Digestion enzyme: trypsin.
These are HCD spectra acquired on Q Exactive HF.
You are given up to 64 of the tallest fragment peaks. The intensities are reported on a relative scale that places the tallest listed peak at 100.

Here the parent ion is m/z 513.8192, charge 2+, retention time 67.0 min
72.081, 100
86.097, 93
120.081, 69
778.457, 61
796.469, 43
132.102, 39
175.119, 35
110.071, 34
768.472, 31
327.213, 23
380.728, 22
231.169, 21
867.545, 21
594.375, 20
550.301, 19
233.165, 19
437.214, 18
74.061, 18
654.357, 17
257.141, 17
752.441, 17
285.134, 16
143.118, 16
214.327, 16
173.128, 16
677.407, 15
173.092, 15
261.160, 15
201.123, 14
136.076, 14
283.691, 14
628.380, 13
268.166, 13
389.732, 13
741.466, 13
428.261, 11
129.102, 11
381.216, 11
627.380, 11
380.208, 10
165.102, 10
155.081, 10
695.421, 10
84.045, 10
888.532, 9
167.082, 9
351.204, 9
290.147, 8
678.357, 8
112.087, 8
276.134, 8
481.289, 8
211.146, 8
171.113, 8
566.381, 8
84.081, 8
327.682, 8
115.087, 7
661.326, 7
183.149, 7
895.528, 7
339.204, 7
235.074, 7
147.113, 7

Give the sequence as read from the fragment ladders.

With a charge of 2+, the precursor at m/z 513.8192 amounts to 1025.624 Da as a neutral molecule.

b series, N-terminal end first, starting from the mass of a proton (1.007):
b2 171.113: +170.106 = possibly A + V, or G + L/I
b3 327.213: +156.100 = R
b5 481.289: +154.076 = possibly G + P
b6 594.375: +113.086 = L/I
b7 695.421: +101.046 = T
b8 796.469: +101.048 = T
b9 895.528: +99.059 = V
MH+ minus water minus the last b ion: 113.09 = L/I

These singly charged ions give only part of the sequence: [170.106]R[154.076]LTTVL. L is written for L/I.

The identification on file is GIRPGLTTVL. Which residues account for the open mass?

170.106 = GI (calculated 170.106)
154.076 = PG (calculated 154.074)
Whole peptide: calculated 1025.623 Da, measured 1025.624.

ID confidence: 0.99
Peak labels: 132.10 = y1; 231.17 = y2; 171.11 = b2; 327.21 = b3; 481.29 = b5; 594.38 = b6; 695.42 = b7; 796.47 = b8; 895.53 = b9; 677.41 = b7-H2O; 339.20 = b7-H2O²⁺; 778.46 = b8-H2O; 389.73 = b8-H2O²⁺; 143.12 = a2; 566.38 = a6; 768.47 = a8; 867.55 = a9; 155.08 = PG internal; 173.13 = TV-CO internal; 201.12 = TV internal; 268.17 = PGL internal; 72.08 = imm. V; 74.06 = imm. T; 86.10 = imm. L/I; 112.09 = imm. R-NH3